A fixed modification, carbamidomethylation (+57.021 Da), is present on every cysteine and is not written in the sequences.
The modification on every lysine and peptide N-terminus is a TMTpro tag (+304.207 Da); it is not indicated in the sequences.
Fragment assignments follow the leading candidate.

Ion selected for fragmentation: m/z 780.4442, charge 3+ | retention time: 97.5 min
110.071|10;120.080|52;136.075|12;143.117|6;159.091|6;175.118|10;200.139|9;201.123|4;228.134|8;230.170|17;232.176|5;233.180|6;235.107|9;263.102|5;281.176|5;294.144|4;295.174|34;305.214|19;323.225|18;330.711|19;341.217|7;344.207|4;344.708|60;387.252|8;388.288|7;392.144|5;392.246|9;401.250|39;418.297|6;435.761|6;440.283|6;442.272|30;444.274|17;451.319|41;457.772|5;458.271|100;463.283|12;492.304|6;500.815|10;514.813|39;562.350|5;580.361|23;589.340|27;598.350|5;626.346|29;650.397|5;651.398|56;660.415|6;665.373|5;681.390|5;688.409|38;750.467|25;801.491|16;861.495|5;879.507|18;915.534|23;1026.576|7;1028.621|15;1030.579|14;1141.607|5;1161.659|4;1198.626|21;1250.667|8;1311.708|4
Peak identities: 451.319 y1 +K; 580.361 y2 +E; 651.398 y3 +A; 750.467 y4 +V; 879.507 y5 +E; 1026.576 y6 +F; 1141.607 y7 +D; 1198.626 y8 +G; 1311.708 y9 +I; 442.272 b1 +H; 589.340 b2 +F; 295.174 b2^2; 688.409 b3 +V; 344.708 b3^2; 801.491 b4 +I; 401.250 b4^2; 915.534 b5 +N; 458.271 b5^2; 1028.621 b6 +L; 514.813 b6^2; 562.350 y2-18; 861.495 y5-18; 392.246 b4-18^2; 660.415 a3; 200.139 internal IN-28; 228.134 internal IN; 235.107 internal DF-28; 263.102 internal DF; 341.217 internal INL; 392.144 internal DFE; 440.283 internal VINL; 110.071 Imm-H; 120.080 Imm-F; 305.214 whole tag
Candidate: HFVINLIGDFEVAEK
Probability: 99%
PTMs: only the fixed ones
Theoretical neutral mass: 2338.3182 Da
Cleavages seen: 14 of 14
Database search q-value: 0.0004
Protein: Apolipoprotein B-100 (APOB, P04114)
Species: Homo sapiens
Measured neutral mass: 2338.311 Da
Order not fixed by the main ion series: none

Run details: organism=Homo sapiens. The proteins were cleaved with trypsin. Recorded with HCD fragmentation (instrument: Orbitrap Exploris 480).